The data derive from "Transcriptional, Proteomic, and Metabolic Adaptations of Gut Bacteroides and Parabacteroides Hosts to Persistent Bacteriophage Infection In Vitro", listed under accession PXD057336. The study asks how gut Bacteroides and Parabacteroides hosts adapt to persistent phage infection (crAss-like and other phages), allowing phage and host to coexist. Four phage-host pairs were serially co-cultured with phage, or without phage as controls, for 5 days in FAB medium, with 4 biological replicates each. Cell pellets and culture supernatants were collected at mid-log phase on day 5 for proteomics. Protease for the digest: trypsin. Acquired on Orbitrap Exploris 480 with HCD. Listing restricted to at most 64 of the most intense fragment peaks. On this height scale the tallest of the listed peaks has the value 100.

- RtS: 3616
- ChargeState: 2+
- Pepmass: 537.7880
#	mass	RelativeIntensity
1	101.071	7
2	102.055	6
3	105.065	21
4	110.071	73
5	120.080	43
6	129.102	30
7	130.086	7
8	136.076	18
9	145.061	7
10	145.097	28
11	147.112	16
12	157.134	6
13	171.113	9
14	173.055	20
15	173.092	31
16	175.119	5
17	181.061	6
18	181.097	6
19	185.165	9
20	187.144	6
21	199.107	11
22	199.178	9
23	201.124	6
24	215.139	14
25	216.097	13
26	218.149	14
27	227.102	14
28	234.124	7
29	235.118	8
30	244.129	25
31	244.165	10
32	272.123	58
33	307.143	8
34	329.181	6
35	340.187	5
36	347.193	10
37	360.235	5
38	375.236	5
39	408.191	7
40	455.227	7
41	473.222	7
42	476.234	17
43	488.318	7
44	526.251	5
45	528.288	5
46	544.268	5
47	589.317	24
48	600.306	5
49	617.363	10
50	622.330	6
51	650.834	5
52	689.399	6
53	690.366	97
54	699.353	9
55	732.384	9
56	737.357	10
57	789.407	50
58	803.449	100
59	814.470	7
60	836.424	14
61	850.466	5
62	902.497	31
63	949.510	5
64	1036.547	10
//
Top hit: TALGDELISR
Probability correct: 0.90
Modified residues: none
Formula: C45H79N13O17
Error: -9.5 ppm
Share of listed intensity explained: 17%
Bonds covered: 7 of 9
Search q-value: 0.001
Observed mass: 1073.561 Da
Order not fixed by the main ion series: T1-A2, I8-S9
Marked peaks:
| m/z | ion |
|---|---|
| 102.06 | imm. E |
| 145.10 | a2 |
| 173.09 | b2 |
| 175.12 | y1 |
| 375.24 | y3 |
| 488.32 | y4 |
| 617.36 | y5 |
| 732.38 | y6 |
| 789.41 | y7 |
| 902.50 | y8 |
Probable co-eluting peptide: SQPTYSIVDFDKGR/3 at m/z 538.27, with b2 216.10, y3 360.24, y5 622.33, y6 737.36, y7 836.42, y8 949.51, y9 1036.55